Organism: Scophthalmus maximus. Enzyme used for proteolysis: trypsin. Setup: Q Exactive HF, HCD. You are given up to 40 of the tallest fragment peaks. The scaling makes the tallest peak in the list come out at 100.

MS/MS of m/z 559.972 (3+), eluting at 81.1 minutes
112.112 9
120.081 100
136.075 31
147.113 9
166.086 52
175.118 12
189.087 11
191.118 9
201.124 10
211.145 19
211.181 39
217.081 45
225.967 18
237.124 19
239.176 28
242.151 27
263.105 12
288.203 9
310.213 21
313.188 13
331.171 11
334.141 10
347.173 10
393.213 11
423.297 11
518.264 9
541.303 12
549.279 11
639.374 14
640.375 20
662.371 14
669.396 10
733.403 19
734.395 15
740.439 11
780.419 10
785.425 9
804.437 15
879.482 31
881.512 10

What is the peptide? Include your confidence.
FDALALATAAALM[+15.9949]NIR
Match probability: 0.99
Runners-up: none in contention

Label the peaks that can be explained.
immonium F 120.081, y1 175.118, b2 263.105, y2 288.203, b3 334.141, b5 518.264, y4 549.279, y5 662.371, y6 733.403, y7-CH4SO 740.439, b8-H2O 785.425, y7 804.437

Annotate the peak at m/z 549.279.
The peak at m/z 549.279 is y4: the last 4 residues (MNIR), charge 1+.